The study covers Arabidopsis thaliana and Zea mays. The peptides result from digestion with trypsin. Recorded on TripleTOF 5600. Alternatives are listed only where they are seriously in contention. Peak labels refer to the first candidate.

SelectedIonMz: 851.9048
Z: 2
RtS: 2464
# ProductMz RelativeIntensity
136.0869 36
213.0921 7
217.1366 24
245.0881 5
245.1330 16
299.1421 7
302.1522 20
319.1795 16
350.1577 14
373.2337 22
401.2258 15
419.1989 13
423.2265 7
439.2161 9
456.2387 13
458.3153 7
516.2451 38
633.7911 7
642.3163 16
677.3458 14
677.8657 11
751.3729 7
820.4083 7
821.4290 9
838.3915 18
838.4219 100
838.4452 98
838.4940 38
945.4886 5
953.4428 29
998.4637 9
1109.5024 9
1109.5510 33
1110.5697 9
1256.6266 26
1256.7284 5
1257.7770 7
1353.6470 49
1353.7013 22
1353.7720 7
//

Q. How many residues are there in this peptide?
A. 15 residues long.

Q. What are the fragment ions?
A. y3 319.18, y4 456.24, y5 642.32, y7 838.42, y8 953.44, y10 1109.55, y11 1256.63, y12 1353.65, y12²⁺ 677.35, y2-NH3 245.13, y3-NH3 302.15, y4-NH3 439.22, y7-H2O 820.41, y7-NH3 821.43, int(DP) 213.09, int(PFGV) 401.23, int(FGVD) 419.20, int(PFGVD) 516.25, y10 13C 1110.57

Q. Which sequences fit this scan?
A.
  DAYPFGVDPVWHGSR, 0.99

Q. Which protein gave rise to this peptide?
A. V-type proton ATPase subunit a (LOC100381766, A0A1D6JW69, Zea mays), residues 521 to 535 (other genes whose proteins hold it: 4).

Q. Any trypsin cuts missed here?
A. Zero missed sites.

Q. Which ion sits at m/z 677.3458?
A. The m/z 677.3458 peak is y12²⁺, meaning the last 12 residues (PFGVDPVWHGSR), charge 2+.